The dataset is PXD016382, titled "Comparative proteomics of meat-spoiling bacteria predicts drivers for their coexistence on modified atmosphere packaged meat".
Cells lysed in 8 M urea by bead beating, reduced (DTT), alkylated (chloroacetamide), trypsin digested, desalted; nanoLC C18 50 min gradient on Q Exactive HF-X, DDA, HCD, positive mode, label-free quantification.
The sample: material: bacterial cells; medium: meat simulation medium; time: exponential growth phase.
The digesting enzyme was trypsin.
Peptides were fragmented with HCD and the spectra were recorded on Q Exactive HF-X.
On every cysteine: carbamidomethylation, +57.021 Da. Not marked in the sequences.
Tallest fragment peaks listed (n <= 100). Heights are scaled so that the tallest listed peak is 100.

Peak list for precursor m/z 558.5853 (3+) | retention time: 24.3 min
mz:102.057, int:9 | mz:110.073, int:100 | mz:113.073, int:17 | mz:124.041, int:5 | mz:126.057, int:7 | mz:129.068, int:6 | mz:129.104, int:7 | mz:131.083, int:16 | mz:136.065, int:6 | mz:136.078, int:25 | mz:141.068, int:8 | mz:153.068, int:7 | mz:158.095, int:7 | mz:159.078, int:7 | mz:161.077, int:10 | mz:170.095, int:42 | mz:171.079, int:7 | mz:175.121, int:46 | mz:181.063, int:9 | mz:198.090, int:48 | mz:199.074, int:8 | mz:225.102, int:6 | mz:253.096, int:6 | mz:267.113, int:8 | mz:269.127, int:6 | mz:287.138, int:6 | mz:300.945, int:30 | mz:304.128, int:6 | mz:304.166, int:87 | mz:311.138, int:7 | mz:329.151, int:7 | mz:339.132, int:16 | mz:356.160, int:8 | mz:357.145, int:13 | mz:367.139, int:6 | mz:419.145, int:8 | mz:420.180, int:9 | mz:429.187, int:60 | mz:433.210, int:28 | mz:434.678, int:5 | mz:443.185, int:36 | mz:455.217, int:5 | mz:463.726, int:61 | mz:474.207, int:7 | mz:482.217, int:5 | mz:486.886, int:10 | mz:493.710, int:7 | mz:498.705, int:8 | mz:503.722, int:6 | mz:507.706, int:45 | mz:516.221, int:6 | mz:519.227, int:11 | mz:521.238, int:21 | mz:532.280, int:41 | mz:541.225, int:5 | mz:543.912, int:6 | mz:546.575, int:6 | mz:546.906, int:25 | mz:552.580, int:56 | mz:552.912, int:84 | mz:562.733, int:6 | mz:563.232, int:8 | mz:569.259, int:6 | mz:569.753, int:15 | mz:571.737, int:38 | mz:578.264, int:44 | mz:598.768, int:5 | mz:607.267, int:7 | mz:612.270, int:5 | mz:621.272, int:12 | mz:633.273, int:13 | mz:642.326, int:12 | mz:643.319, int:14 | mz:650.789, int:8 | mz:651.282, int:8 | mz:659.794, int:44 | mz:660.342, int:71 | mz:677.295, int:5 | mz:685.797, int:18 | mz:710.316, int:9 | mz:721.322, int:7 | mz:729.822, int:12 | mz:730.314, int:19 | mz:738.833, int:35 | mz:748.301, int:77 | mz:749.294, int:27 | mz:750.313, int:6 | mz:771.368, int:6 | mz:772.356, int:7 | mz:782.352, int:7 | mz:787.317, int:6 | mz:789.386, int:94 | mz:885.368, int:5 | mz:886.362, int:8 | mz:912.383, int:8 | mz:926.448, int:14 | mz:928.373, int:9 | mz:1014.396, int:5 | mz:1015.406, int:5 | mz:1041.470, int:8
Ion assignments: {"102.057": "immonium E", "110.073": "immonium H", "131.083": "internal GT-CO", "136.078": "immonium Y", "141.068": "internal GT-H2O", "158.095": "y1-NH3", "159.078": "internal GT", "170.095": "a2", "175.121": "y1", "181.063": "b2-NH3", "198.090": "b2", "225.102": "internal DH-CO", "253.096": "internal DH", "267.113": "internal HE", "287.138": "y2-NH3", "304.166": "y2", "339.132": "b4-NH3", "356.160": "b4", "367.139": "internal NDH", "433.210": "y3", "443.185": "b8^2", "455.217": "y7-NH3^2", "463.726": "y7^2", "498.705": "b9-H2O^2", "507.706": "b9^2", "519.227": "b5", "521.238": "y8^2", "532.280": "y4", "552.580": "precursor-H2O^3", "552.912": "precursor-NH3^3", "562.733": "b10-H2O^2", "563.232": "b10-H2O^2 isotope", "569.259": "y9-H2O^2", "569.753": "y9-NH3^2", "571.737": "b10^2", "578.264": "y9^2", "612.270": "b11-H2O^2", "621.272": "b11^2", "633.273": "b6", "642.326": "y5-H2O", "643.319": "y5-NH3", "650.789": "y10-H2O^2", "651.282": "y10-NH3^2", "659.794": "y10^2", "660.342": "y5", "685.797": "b12^2", "710.316": "y11^2", "729.822": "y12-H2O^2", "730.314": "y12-NH3^2", "738.833": "y12^2", "748.301": "b7", "750.313": "b13^2", "771.368": "y6-H2O", "772.356": "y6-NH3", "789.386": "y6", "885.368": "b8", "926.448": "y7", "1041.470": "y8"}
Putative peptide: QS[Dehydrated]GTYNDHEQVEER - 60% / QSGT[Dehydrated]YNDHEQVEER - 25%
Species: Brochothrix thermosphacta
Neutral mass: 1672.734 Da